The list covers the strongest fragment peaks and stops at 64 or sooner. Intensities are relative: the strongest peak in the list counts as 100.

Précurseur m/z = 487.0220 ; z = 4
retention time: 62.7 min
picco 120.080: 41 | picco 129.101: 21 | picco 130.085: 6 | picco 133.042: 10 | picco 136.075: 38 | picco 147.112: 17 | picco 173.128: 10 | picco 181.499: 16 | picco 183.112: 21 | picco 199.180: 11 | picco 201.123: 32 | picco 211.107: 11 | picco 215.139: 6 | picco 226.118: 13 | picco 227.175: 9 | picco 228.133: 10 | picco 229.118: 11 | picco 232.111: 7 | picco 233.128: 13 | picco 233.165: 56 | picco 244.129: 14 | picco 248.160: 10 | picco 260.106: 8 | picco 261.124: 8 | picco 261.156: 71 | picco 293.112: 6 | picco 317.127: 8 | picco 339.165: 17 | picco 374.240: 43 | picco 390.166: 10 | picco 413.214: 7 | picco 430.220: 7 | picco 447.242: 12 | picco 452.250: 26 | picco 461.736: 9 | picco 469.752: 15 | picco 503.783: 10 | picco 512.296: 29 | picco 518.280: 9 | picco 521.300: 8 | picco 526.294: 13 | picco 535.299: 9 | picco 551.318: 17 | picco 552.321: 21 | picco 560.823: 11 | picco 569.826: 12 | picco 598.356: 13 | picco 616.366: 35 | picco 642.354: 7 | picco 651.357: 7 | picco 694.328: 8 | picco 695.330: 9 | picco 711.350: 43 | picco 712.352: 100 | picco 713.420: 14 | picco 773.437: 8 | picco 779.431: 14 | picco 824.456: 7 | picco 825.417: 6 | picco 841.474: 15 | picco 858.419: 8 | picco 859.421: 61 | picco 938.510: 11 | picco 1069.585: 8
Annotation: 147.112 y1+ +K; 261.156 y2+ +N; 374.240 y3+ +I; 616.366 y5+ +EI; 779.431 y6+ +Y; 229.118 b2+ +EV; 1069.585 b9+; 535.299 b9++; 129.101 y1-H2O+; 130.085 y1-NH3+; 244.129 y2-NH3+; 598.356 y5-H2O+; 211.107 b2-H2O+; 339.165 b3-H2O+; 825.417 b7-H2O+; 413.214 b7-H2O++; 469.752 b8-H2O++; 526.294 b9-H2O++; 201.123 a2+; 390.166 int. PYE; 136.075 imm. Y
Likeliest peptide: EVQKDKDLLPYEIINK
Conf.: 0.90
PTMs: none
Formula: C88H145N21O28
Calculated monoisotopic mass: 1944.0568 Da
Precursor mass error: +1.1 ppm
Explained intensity: 36%
Precursor neutral mass: 1944.059 Da
Residues whose order the peaks leave open: E1-V2, Q3-L9, E12-I13

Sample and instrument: Species sampled: Toxoplasma gondii ME49. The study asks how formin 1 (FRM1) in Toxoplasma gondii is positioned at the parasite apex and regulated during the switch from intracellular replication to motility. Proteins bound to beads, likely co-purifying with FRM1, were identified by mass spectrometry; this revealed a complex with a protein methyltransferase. Sample details: strain: ME49; extract: in-gel tryptic digest. The protein sample was treated with trypsin for digestion. The measurements were made on Orbitrap Eclipse.